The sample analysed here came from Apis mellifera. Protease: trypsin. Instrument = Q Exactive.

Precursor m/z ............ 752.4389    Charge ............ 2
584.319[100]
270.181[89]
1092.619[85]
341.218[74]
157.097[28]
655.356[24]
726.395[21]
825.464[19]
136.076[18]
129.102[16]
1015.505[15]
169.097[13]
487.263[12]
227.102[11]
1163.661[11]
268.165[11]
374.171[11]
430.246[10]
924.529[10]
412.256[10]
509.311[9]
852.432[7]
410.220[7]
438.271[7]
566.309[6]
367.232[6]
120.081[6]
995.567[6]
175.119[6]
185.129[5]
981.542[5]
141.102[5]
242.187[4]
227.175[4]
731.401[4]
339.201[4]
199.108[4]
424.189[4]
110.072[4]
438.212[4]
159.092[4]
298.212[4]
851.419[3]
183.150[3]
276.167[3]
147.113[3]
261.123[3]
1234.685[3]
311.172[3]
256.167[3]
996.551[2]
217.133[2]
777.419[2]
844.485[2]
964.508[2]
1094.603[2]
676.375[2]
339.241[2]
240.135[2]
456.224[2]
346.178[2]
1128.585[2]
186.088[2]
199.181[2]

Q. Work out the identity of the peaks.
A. y1 +K (147.11), y3 +PW (430.25), y4 +G (487.26), y5 +P (584.32), y6 +A (655.36), y7 +A (726.40), y8 +V (825.46), y9 +V (924.53), y10 +A (995.57), y11 +P (1092.62), y12 +A (1163.66), y13 +A (1234.69), b1 +[+43.0058]-L (157.10), b2 +L (270.18), b3 +A (341.22), b4 +A (412.26), b5 +P (509.31), a1 (129.10), a2 (242.19), int AP-CO (141.10), int AP (169.10), int LA (185.13), int AAP (240.14), int LAA (256.17), int PAV (268.17), int AAPA (311.17), int APAV (339.20), int PAVV (367.23), int PGPW (438.21), int PAVVA (438.27), W immonium (159.09)

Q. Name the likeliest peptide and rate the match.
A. {"[+43.0058]-LLAAPAVVAAPGPWK": "90%"}

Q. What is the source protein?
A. Apidermin 2 (APD2, A0A7M6UUR2), residues 61 to 75.

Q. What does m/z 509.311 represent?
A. For m/z 509.311, the assignment is b5: the first 5 residues (LLAAP), charge 1+.